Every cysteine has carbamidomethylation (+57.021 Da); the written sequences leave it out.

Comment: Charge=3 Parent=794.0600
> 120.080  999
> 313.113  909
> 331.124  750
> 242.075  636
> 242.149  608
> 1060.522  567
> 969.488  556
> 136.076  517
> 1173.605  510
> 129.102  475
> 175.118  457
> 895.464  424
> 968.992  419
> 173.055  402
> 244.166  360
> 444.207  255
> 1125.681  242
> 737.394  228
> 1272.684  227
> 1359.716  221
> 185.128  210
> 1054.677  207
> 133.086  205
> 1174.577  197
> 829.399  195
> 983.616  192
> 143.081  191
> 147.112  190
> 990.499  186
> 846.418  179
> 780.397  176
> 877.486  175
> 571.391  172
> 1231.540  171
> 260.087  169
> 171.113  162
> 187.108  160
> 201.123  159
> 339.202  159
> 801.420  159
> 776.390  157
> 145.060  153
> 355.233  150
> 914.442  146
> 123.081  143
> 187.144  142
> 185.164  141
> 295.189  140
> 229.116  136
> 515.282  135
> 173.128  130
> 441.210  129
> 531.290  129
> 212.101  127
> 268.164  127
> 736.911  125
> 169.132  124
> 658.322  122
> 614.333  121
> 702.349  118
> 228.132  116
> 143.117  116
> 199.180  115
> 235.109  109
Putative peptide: (+43.01)-ESALFSTELSVLHNFFSPSPK
Est. probability: 0.98
Not ruled out: none found
Molecular formula: C109H162N26O34 | Intensity explained: 57% | Backbone bonds with an ion: 14 of 20 | Source protein: Negative elongation factor B (NELFB, Q8WX92) | Taxon: Homo sapiens | Precursor neutral mass: 2379.158 Da | Order not fixed by the main ion series: S6-T7, H13-F16, S17-S19
Fragment assignments:
> 120.080  999 [imm. F]
> 313.113  909 [b_3-H2O]
> 331.124  750 [b_3]
> 242.075  636 [b_2-H2O]
> 242.149  608 [n/a]
> 1060.522  567 [y_9]
> 969.488  556 [y_17^2+i]
> 136.076  517 [n/a]
> 1173.605  510 [y_10]
> 129.102  475 [y_1-H2O]
> 175.118  457 [n/a]
> 895.464  424 [y_16^2]
> 968.992  419 [y_17^2]
> 173.055  402 [b_1]
> 244.166  360 [y_2]
> 444.207  255 [b_4]
> 1125.681  242 [n/a]
> 737.394  228 [n/a]
> 1272.684  227 [y_11]
> 1359.716  221 [y_12]
> 185.128  210 [int(AL)]
> 1054.677  207 [n/a]
> 133.086  205 [n/a]
> 1174.577  197 [n/a]
> 829.399  195 [n/a]
> 983.616  192 [n/a]
> 143.081  191 [n/a]
> 147.112  190 [y_1]
> 990.499  186 [n/a]
> 846.418  179 [n/a]
> 780.397  176 [n/a]
> 877.486  175 [n/a]
> 571.391  172 [n/a]
> 1231.540  171 [n/a]
> 260.087  169 [b_2]
> 171.113  162 [n/a]
> 187.108  160 [int(SV)]
> 201.123  159 [int(LS)]
> 339.202  159 [n/a]
> 801.420  159 [y_14^2]
> 776.390  157 [n/a]
> 145.060  153 [a_1]
> 355.233  150 [n/a]
> 914.442  146 [n/a]
> 123.081  143 [n/a]
> 187.144  142 [n/a]
> 185.164  141 [n/a]
> 295.189  140 [n/a]
> 229.116  136 [n/a]
> 515.282  135 [y_5]
> 173.128  130 [int(LS-CO)]
> 441.210  129 [n/a]
> 531.290  129 [n/a]
> 212.101  127 [n/a]
> 268.164  127 [n/a]
> 736.911  125 [y_13^2]
> 169.132  124 [n/a]
> 658.322  122 [n/a]
> 614.333  121 [n/a]
> 702.349  118 [n/a]
> 228.132  116 [n/a]
> 143.117  116 [n/a]
> 199.180  115 [n/a]
> 235.109  109 [int(FS)]

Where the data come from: In terms of species, the sample is from Homo sapiens. Sample details: run type: fraction series; strain: HEK293; material: cells; dose: 1 mg peptide; fraction: 02. Digest: trypsin. Fragment ions were generated by HCD.